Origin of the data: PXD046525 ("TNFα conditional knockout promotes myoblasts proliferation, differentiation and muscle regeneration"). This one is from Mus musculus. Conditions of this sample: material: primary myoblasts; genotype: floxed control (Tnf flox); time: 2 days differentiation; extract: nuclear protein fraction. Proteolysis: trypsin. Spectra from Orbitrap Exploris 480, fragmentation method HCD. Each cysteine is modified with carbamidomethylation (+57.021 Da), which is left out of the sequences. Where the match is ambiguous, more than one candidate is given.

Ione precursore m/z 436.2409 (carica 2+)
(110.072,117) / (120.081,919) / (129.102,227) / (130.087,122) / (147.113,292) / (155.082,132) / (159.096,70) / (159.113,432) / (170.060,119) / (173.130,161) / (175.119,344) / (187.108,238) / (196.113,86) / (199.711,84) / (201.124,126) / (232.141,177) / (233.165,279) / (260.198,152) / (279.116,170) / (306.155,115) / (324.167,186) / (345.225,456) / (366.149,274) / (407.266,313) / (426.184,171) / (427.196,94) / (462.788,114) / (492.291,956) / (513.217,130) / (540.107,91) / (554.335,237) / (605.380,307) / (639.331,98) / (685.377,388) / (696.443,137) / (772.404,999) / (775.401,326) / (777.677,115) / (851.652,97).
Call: VSMFFIK
Assignment confidence: secure, 99%
PTMs: none; Mass error: -0.1 ppm; Intensity explained: 51%; From protein: Extended synaptotagmin-1 (Esyt1, Q3U7R1); Species: Mus musculus; Specificity: one end was not made by the enzyme; Order taken from the database: none
Assignments:
m/z 147.113: y1
m/z 260.198: y2
m/z 407.266: y3
m/z 554.335: y4
m/z 685.377: y5
m/z 772.404: y6
m/z 187.108: b2
m/z 129.102: y1-H2O
m/z 130.087: y1-NH3
m/z 159.113: a2
m/z 279.116: int. MF
m/z 366.149: int. SMF
m/z 426.184: int. MFF
m/z 513.217: int. SMFF
m/z 120.081: Imm-F